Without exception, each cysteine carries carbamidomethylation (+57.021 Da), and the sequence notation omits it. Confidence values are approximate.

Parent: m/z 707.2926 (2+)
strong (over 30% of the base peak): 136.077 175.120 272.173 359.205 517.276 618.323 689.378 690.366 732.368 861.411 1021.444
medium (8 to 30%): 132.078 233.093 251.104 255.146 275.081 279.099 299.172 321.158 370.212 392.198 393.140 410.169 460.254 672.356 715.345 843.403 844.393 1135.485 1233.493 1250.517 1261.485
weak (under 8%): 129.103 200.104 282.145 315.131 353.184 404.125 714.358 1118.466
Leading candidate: YDNCENTGTSPR - secure, 99%
Mods: only the fixed ones | Precursor mass error: +5.6 ppm | Share of listed intensity explained: 69% | Neutral mass: 1412.571 Da | Order taken from the database: none
Peak assignments: imm(Y) (136.077), y7 (732.368), y8 (861.411), y5 (517.276), y1 (175.120), y6 (618.323), y9 (1021.444), y2 (272.173), y3 (359.205), b2 (279.099), y10 (1135.485), a2 (251.104), y11 (1250.517), b3 (393.140), y4 (460.254), y7-NH3 (715.345), y8-H2O (843.403), int NC (275.081), y2-NH3 (255.146), y11-NH3 (1233.493), y10-NH3 (1118.466), int NCE (404.125), y7-H2O (714.358)

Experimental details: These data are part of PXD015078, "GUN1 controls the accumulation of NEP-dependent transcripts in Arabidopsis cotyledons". The specimen is from Arabidopsis thaliana. Sample conditions: strain: Col-0; genotype: wild type; material: seedlings (cotyledons); treatment: lincomycin; time: 6 days after sowing; extract: soluble protein fraction. Peptides were produced with trypsin as the protease. Acquisition was done on Q Exactive.